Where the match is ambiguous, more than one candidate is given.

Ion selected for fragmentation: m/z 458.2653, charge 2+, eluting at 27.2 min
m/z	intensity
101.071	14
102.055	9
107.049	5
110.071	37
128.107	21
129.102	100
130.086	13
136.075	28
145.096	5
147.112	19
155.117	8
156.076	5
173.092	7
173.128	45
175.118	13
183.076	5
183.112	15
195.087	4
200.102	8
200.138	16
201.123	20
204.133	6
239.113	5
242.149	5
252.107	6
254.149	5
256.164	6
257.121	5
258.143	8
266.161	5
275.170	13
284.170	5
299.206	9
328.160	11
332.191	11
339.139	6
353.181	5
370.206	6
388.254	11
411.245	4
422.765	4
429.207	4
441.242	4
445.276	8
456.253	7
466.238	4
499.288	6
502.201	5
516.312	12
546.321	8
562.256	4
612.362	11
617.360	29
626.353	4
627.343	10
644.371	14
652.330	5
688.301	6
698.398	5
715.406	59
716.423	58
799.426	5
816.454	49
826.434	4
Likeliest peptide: VTAQQLQK, probability 0.99
Mods: none
Elemental formula: C39H70N12O13
Theoretical neutral mass: 914.5185 Da
Precursor mass error: -2.7 ppm
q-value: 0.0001
Protein: Iron-regulated protein A, putative (VC_1264, Q9KSJ2)
Fragment assignments: 147.11 [y1] | 275.17 [y2] | 388.25 [y3] | 516.31 [y4] | 644.37 [y5] | 715.41 [y6] | 816.45 [y7] | 201.12 [b2] | 129.10 [y1-H2O] | 130.09 [y1-NH3] | 258.14 [y2-NH3] | 499.29 [y4-NH3] | 627.34 [y5-NH3] | 799.43 [y7-NH3] | 183.11 [b2-H2O] | 254.15 [b3-H2O] | 173.13 [a2] | 328.16 [internal AQQ] | 370.21 [internal QQL] | 429.21 [internal TAQQ] | 441.24 [internal AQQL] | 101.07 [Imm-Q]

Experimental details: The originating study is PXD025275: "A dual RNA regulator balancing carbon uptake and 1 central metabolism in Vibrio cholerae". The sample was sourced from Vibrio cholerae O1 biovar El Tor str. N16961. Experimental condition: material: cell lysate immunoprecipitate; genotype: wild type with SPA-tagged vcdP over-expression plasmid; treatment: anti-FLAG pull-down; medium: LB; time: mid-log phase. For digestion, trypsin was used. Precursors were fragmented using HCD; instrument: Q Exactive Plus.